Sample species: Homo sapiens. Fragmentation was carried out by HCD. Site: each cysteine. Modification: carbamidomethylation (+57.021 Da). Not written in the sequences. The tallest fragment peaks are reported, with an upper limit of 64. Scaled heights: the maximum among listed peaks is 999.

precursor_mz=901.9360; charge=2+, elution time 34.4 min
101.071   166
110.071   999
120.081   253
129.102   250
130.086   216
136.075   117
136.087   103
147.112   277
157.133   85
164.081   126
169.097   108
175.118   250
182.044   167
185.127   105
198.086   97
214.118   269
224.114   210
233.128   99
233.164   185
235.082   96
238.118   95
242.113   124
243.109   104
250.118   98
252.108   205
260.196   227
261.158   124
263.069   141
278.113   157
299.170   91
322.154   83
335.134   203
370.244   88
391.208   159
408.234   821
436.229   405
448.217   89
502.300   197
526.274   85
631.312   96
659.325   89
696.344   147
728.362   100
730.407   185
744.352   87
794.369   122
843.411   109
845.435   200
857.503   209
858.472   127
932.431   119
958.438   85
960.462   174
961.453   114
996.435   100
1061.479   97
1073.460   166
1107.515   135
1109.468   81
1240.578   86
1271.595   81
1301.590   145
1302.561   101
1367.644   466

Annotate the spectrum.
147.112 [y1] | 260.196 [y2] | 502.300 [y4] | 730.407 [y6] | 845.435 [y7] | 960.462 [y8] | 1367.644 [y11] | 185.127 [b2] | 299.170 [b3] | 436.229 [b4] | 696.344 [b6] | 843.411 [b7] | 958.438 [b8] | 1073.460 [b9] | 129.102 [y1-H2O] | 130.086 [y1-NH3] | 370.244 [y3-H2O] | 157.133 [a2] | 408.234 [a4] | 224.114 [int NH-CO] | 243.109 [int NQ] | 252.108 [int NH] | 101.071 [imm Q] | 110.071 [imm H] | 120.081 [imm F] | 136.075 [imm Y]

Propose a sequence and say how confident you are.
ALNHPYFN[Deamidated]DLDNQIK - 99%

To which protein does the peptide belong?
Cyclin-dependent kinase 1 (CDK1, P06493), residues 281 to 295.

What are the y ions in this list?
y1, y2, y4, y6, y7, y8 and y11.